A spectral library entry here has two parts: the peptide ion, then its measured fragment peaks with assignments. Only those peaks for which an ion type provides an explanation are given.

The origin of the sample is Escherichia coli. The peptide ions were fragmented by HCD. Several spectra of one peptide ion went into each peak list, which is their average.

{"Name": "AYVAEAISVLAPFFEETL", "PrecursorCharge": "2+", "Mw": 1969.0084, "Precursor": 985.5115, "mzs": [136.076, 207.113, 215.139, 233.148, 235.108, 272.124, 300.154, 316.164, 334.175, 344.184, 362.189, 371.192, 392.198, 405.214, 406.161, 521.241, 534.255, 577.294, 605.294, 650.282, 718.381, 751.333, 787.404, 805.400, 864.415, 882.426, 886.470, 904.467, 953.455, 954.471], "intensities": [320, 159, 171, 532, 612, 347, 164, 100, 400, 101, 72, 97, 465, 328, 294, 935, 356, 74, 828, 627, 351, 311, 166, 134, 345, 999, 413, 92, 485, 277], "ann": ["immonium Y", "a2", "y2-H2O", "y2", "b2", "internal AEA", "internal VAE", "b3-H2O", "b3", "y3-H2O", "y3", "internal VAEA", "internal PFF", "b4", "internal FEE", "internal PFFE", "b5", "a6", "b6", "internal PFFEE", "b7", "internal PFFEET", "b8-H2O", "b8", "y7-H2O", "y7", "b9-H2O", "b9", "y8", "y8 iso1"]}
ID confidence: 0.99